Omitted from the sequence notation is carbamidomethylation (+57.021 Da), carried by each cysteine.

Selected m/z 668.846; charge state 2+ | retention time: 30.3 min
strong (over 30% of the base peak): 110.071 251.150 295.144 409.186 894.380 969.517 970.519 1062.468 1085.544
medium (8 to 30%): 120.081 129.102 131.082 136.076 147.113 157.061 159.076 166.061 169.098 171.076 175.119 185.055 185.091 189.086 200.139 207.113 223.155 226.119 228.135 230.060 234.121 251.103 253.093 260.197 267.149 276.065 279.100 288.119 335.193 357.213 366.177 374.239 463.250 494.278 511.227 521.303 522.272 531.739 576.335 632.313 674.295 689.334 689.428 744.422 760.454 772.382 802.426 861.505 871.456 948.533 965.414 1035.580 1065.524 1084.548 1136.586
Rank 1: ISASSEQLAQFR
Reliability: 45%
Observed mass: 1335.677 Da
Peaks accounted for:
120.08: F immonium
175.12: y1
1065.52: y9
1136.59: y10

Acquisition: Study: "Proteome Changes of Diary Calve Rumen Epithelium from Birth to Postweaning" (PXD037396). The sample is from Bos taurus. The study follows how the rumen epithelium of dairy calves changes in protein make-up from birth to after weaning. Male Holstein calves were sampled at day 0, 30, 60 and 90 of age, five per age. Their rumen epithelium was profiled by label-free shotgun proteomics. Recorded for this sample: strain: Holstein; material: rumen epithelium. enzyme=trypsin. How were the spectra acquired? On Q Exactive HF, using HCD.